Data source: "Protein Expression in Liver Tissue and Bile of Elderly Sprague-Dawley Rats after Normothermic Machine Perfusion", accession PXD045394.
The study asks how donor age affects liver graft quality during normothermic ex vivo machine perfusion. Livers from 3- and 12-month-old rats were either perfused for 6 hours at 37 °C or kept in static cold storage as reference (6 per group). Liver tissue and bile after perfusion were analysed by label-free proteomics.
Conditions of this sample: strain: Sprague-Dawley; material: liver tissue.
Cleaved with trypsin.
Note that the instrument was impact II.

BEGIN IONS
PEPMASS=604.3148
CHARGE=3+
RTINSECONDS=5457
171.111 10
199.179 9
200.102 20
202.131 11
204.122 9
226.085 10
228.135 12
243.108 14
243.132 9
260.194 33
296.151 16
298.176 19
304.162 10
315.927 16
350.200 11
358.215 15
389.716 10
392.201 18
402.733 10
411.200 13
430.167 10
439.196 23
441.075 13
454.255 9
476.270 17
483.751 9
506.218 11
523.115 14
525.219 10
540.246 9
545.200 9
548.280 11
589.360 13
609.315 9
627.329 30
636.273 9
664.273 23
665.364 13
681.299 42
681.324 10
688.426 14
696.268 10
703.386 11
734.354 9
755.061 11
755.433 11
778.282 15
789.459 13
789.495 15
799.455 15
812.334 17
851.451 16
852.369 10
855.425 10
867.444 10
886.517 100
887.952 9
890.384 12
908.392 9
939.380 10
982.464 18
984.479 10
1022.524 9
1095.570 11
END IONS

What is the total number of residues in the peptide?
The peptide has 16 residues.

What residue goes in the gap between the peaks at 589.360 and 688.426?
The residue mass of valine (V) is 99.068, which matches the gap of 99.066.

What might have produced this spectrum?
NQAGYFMLPTVITDIK
Certainty: almost certain

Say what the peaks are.
b2-NH3: 226.085
b2: 243.108
y2: 260.194
internal PTV: 298.176
internal FML: 392.201
internal AGYF: 439.196
y4: 476.270
y5: 589.360
internal PTVITD: 627.329
b6-NH3: 664.273
b6: 681.299
y6: 688.426
y7: 789.459
b7: 812.334
y8: 886.517
b8-NH3: 908.392

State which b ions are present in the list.
b2, b6 and b7.